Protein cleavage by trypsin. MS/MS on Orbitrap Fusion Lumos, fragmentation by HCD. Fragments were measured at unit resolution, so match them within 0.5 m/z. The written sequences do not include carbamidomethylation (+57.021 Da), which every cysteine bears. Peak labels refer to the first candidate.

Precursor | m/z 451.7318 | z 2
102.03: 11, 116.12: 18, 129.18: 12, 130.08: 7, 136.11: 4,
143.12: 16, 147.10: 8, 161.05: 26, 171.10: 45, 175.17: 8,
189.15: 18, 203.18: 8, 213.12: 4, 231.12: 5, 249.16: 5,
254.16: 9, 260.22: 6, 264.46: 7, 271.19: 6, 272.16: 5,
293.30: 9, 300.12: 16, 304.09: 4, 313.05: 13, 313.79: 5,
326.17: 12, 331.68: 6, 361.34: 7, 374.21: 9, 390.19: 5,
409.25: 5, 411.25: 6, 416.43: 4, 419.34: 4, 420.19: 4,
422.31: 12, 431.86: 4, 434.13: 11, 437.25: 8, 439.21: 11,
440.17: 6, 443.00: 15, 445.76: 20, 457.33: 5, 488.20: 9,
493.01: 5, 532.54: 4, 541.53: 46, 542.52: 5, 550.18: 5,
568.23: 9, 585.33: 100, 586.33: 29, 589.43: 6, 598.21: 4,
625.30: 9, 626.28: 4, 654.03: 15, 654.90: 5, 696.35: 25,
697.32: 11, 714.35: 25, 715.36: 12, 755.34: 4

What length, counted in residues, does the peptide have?
8 residues in total.

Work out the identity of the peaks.
y1	147.10
y3	361.34
y5	585.33
y5^2	293.30
y6	714.35
b2	189.15
y1-18	129.18
y2-17	231.12
y5-17	568.23
y6-18	696.35
b2-18	171.10
b3-18	300.12
a2	161.05
parent-18^2	443.00
y5+i	586.33
y6-18+i	697.32
y6+i	715.36

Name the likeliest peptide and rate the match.
TSESHITK
Certainty: very high

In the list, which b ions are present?
b2.

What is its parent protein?
SLAM family member 9 (Slamf9, Q9D780), residues 114 to 121.

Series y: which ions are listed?
y1, y3, y5 and y6.